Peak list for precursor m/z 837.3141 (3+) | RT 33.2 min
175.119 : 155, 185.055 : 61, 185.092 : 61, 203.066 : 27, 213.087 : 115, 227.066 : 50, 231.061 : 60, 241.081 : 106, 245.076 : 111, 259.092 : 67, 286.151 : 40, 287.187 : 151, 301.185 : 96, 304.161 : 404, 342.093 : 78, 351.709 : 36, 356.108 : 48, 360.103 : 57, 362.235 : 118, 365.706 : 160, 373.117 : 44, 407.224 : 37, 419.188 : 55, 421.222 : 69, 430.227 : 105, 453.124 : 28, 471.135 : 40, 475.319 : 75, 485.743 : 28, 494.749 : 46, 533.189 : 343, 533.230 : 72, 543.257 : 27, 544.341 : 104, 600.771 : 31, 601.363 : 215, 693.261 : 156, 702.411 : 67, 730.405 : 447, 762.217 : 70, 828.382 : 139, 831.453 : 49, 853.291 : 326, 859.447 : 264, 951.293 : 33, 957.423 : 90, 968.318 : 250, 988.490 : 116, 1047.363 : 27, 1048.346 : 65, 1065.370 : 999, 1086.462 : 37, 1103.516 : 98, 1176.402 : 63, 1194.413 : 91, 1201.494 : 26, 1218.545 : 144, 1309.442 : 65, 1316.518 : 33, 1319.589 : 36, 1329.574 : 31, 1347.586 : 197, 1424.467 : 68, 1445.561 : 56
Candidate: (+304.21)-GLS(+79.97)GEEEDDEPDC(+57.02)C(+57.02)NDER
Posterior probability: 99%
Modifications: a TMTpro tag on the N-terminus, phosphorylation on S3, carbamidomethylation on C13 and carbamidomethylation on C14 | Monoisotopic mass: 2508.9219 Da | Explained intensity: 84% | Bonds covered: 15 of 17 | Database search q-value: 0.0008 | Taxon: Homo sapiens | Residues the ladder does not order: S3-E5
Fragment ions:
175.119 : 155 = y1, 185.055 : 61 = ?, 185.092 : 61 = internal PD-CO, 203.066 : 27 = internal DD-CO, 213.087 : 115 = internal PD, 227.066 : 50 = internal ED-H2O, 231.061 : 60 = internal DD, 241.081 : 106 = internal EE-H2O, 245.076 : 111 = internal ED, 259.092 : 67 = internal EE, 286.151 : 40 = y2-H2O, 287.187 : 151 = ?, 301.185 : 96 = ?, 304.161 : 404 = y2, 342.093 : 78 = internal EDD-H2O, 351.709 : 36 = ?, 356.108 : 48 = ?, 360.103 : 57 = internal EDD, 362.235 : 118 = b1, 365.706 : 160 = ?, 373.117 : 44 = internal PDC(+57.02), 407.224 : 37 = ?, 419.188 : 55 = y3, 421.222 : 69 = ?, 430.227 : 105 = ?, 453.124 : 28 = ?, 471.135 : 40 = ?, 475.319 : 75 = b2, 485.743 : 28 = ?, 494.749 : 46 = ?, 533.189 : 343 = y8²⁺, 533.230 : 72 = y4, 543.257 : 27 = ?, 544.341 : 104 = b3-H3PO4, 600.771 : 31 = ?, 601.363 : 215 = b4-H3PO4, 693.261 : 156 = y5, 702.411 : 67 = ?, 730.405 : 447 = b5-H3PO4, 762.217 : 70 = internal PDC(+57.02)C(+57.02)ND, 828.382 : 139 = b5, 831.453 : 49 = ?, 853.291 : 326 = y6, 859.447 : 264 = b6-H3PO4, 951.293 : 33 = y7-NH3, 957.423 : 90 = b6, 968.318 : 250 = y7, 988.490 : 116 = b7-H3PO4, 1047.363 : 27 = y8-H2O, 1048.346 : 65 = y8-NH3, 1065.370 : 999 = y8, 1086.462 : 37 = b7, 1103.516 : 98 = b8-H3PO4, 1176.402 : 63 = y9-H2O, 1194.413 : 91 = y9, 1201.494 : 26 = b8, 1218.545 : 144 = b9-H3PO4, 1309.442 : 65 = y10, 1316.518 : 33 = b9, 1319.589 : 36 = ?, 1329.574 : 31 = ?, 1347.586 : 197 = b10-H3PO4, 1424.467 : 68 = y11, 1445.561 : 56 = b10

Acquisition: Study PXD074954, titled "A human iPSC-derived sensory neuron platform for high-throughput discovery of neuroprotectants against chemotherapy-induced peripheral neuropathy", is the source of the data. Species: Homo sapiens. The sample: run type: fraction series; extract: Fe-NTA phosphopeptide enrichment; fraction: 5. The proteins were cleaved with trypsin. Run on Orbitrap Ascend, fragmented with HCD.